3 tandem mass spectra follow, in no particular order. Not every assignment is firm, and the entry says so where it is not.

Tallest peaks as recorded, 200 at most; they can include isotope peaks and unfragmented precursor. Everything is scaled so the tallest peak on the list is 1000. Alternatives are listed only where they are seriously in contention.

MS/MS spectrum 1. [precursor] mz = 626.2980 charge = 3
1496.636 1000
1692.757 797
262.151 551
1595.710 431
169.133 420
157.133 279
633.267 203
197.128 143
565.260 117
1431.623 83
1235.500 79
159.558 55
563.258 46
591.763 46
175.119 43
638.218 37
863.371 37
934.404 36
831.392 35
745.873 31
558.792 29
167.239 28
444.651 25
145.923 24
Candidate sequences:
1. AIPVAQDLNAPSDWDSR + a sodium ion in place of a proton (+21.982 Da) (site open), probability 40%
Observed mass: 1875.872 Da
Fragment annotation:
- 1496.636: y13
- 1692.757: y15
- 262.151: y2
- 1595.710: y14
- 169.133: int PV-CO
- 157.133: a2
- 197.128: int PV
- 563.258: y4
- 591.763: y10++
- 175.119: y1

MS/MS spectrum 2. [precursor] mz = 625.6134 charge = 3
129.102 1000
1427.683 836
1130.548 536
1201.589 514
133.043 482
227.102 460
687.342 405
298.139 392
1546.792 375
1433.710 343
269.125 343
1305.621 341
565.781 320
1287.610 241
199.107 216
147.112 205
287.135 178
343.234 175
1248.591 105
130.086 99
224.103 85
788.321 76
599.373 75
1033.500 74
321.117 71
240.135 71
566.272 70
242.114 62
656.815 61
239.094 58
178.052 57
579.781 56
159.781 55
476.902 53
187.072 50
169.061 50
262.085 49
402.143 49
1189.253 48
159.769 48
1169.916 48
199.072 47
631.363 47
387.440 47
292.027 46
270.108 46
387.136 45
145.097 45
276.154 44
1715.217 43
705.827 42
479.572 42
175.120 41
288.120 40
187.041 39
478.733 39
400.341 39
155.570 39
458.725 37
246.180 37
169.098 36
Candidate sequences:
1. EGTC[+57.0215]PEAPTD[+57.0215]EC[+57.0215]KPVK, probability 35%
2. EGTC[+57.0215]PEAPTDE[+57.0215]C[+57.0215]KPVK, probability 35%
The doubt is over which residue is modified.
Observed mass: 1873.818 Da
Fragment annotation (best match):
- 129.102: y1-H2O
- 1427.683: y12
- 1130.548: y9
- 1201.589: y10
- 133.043: Imm-C(cam)
- 298.139: int PEA
- 565.781: y9++
- 147.112: y1
- 343.234: y3
- 130.086: y1-NH3
- 788.321: int PTD[+57.0215]EC[+57.0215]K
- 1033.500: y8
- 656.815: y11-H2O++
- 187.072: b2
- 169.061: b2-H2O
- 631.363: y5
- 270.108: b3-H2O
- 387.136: int C[+57.0215]PE
- 705.827: y12-NH3++
- 288.120: b3
- 246.180: y2

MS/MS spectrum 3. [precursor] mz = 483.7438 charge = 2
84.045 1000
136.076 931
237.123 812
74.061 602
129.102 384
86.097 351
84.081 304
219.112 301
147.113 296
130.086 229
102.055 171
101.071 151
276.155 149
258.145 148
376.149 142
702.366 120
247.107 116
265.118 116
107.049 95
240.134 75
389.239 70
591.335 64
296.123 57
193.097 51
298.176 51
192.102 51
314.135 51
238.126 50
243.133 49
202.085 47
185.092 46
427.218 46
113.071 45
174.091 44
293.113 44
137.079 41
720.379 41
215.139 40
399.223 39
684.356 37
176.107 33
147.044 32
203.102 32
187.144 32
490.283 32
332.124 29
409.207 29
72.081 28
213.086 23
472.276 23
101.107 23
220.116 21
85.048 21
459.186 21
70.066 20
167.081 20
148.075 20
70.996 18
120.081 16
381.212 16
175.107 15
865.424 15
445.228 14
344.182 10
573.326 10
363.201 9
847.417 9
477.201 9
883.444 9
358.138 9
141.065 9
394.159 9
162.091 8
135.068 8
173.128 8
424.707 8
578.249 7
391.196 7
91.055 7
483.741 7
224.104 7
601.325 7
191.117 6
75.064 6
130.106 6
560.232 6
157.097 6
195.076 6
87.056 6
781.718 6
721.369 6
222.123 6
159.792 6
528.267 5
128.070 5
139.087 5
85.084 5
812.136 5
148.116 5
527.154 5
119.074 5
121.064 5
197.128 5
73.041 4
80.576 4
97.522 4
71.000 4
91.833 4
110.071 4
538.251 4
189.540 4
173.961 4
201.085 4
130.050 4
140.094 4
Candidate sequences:
1. TYE[-18.0106]TTLEK, probability 85%
Mods: dehydration on E3
Mass error: +2.6 ppm
Share of listed intensity explained: 82%
Bond coverage: 7 of 7
Observed mass: 965.473 Da
Fragment annotation:
- 84.045: Imm-E-H2O
- 136.076: Imm-Y
- 237.123: a2
- 74.061: a1
- 129.102: y1-H2O
- 86.097: Imm-L/I
- 84.081: Imm-K-NH3
- 147.113: y1
- 130.086: y1-NH3
- 102.055: Imm-E
- 276.155: y2
- 258.145: y2-H2O
- 376.149: b3
- 702.366: y6
- 247.107: b2-H2O
- 265.118: b2
- 389.239: y3
- 591.335: y5
- 296.123: int E[-18.0106]TT-H2O
- 314.135: int E[-18.0106]TT
- 238.126: a2 isotope
- 243.133: int LE
- 185.092: int E[-18.0106]T-CO
- 427.218: int E[-18.0106]TTL
- 137.079: Imm-Y isotope
- 215.139: int TL
- 684.356: y6-H2O
- 203.102: int TT
- 187.144: int TL-CO
- 490.283: y4
- 213.086: int E[-18.0106]T
- 472.276: y4-H2O
- 101.107: Imm-K
- 85.048: Imm-E-H2O isotope
- 459.186: b4-H2O
- 175.107: int TT-CO
- 865.424: y7
- 445.228: int TTLE
- 344.182: int TLE
- 573.326: y5-H2O
- 847.417: y7-H2O
- 477.201: b4
- 358.138: b3-H2O
- 424.707: y7-NH3++
- 578.249: b5
- 483.741: precursor++
- 75.064: a1 isotope
- 130.106: y1-H2O isotope
- 560.232: b5-H2O
- 195.076: int E[-18.0106]T-H2O
- 85.084: Imm-K-NH3 isotope
- 148.116: y1 isotope
- 197.128: int TL-H2O

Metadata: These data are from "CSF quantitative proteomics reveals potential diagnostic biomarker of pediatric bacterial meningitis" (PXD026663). The biological material was derived from Homo sapiens. Label-free proteomics of cerebrospinal fluid from children with bacterial meningitis, viral meningitis and non-infected hospital controls. The aim is to find proteins that distinguish bacterial meningitis from the other groups as diagnostic biomarkers. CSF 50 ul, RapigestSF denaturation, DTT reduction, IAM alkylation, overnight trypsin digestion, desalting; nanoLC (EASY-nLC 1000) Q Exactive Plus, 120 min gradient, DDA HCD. Protein cleavage by trypsin. Multiply charged fragments may be listed at their singly charged m/z, since the data were charge-deconvoluted.